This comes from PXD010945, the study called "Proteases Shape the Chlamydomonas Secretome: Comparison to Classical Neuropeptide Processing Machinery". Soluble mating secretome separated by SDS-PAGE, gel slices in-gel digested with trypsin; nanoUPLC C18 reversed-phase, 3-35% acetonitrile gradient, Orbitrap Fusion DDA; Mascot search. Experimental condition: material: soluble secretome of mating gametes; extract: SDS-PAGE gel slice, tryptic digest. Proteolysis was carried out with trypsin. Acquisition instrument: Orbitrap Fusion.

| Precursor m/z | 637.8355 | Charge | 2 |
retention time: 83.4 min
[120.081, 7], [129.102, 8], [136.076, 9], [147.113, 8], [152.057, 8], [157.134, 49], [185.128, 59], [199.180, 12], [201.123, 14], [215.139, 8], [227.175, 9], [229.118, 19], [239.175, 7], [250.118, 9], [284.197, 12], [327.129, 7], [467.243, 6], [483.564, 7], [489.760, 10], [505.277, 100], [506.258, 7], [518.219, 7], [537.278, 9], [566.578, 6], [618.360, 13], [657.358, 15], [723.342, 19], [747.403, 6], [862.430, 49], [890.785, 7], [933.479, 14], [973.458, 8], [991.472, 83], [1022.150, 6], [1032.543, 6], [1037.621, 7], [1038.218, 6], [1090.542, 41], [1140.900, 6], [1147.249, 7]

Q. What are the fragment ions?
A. {"y1": 147.113, "y5": 505.277, "y6": 618.360, "y7": 747.403, "y8": 862.430, "y9": 991.472, "y10": 1090.542, "b2": 185.128, "b3": 284.197, "y1-H2O": 129.102, "y9-H2O": 973.458, "a2": 157.134, "int VE-CO": 201.123, "int VE": 229.118, "F immonium": 120.081}

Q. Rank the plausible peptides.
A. ALVEDELPGGFK - firm

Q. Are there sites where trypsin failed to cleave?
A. It has none.

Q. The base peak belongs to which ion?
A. m/z: 505.277 | Ion: y5 | Description: the last 5 residues (PGGFK), charge 1+